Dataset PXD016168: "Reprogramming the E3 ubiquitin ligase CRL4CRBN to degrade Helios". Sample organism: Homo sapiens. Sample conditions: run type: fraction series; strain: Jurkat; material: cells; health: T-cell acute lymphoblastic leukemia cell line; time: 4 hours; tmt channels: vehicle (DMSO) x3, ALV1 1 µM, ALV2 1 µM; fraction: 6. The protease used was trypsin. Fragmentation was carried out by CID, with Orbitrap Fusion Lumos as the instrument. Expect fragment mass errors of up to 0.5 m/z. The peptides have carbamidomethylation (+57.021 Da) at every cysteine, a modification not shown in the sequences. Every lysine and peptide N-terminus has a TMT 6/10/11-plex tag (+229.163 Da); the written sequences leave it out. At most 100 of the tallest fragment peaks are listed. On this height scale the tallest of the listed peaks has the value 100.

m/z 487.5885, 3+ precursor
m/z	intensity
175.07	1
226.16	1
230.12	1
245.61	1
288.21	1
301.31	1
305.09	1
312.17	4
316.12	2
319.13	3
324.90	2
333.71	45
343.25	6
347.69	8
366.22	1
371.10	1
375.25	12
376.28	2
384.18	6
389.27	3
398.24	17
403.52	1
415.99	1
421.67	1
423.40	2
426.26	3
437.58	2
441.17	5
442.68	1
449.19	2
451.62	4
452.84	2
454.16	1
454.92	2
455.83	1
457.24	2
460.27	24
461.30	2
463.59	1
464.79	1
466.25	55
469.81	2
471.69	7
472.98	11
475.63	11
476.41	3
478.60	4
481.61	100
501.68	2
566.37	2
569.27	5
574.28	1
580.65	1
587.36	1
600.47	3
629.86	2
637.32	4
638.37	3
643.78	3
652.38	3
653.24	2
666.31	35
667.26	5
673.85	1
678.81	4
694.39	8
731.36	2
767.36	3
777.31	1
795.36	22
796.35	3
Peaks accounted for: y2 312.17 | y5^2+ 333.71 | b1 343.25 | b4^2+ 347.69 | y6-H2O^2+ 375.25 | y6^2+ 384.18 | b5^2+ 398.24 | y3 441.17 | precursor-H2O^3+ 481.61 | y4 569.27 | b3 637.32 | b9^2+ 643.78 | y5 666.31 | y5 13C 667.26 | b4 694.39 | y6 767.36 | b5 795.36 | b5 13C 796.35
Best candidate: IM[+15.9949]FGTPQEHR
ID confidence: 99%
Modifications: oxidation on M2; Calculated monoisotopic mass: 1459.7445 Da; Bonds covered: 8 of 9; Protein match: Nuclear receptor coactivator 5 (NCOA5, Q9HCD5); Protein's organism: Homo sapiens; Cleavage: one end was not made by the enzyme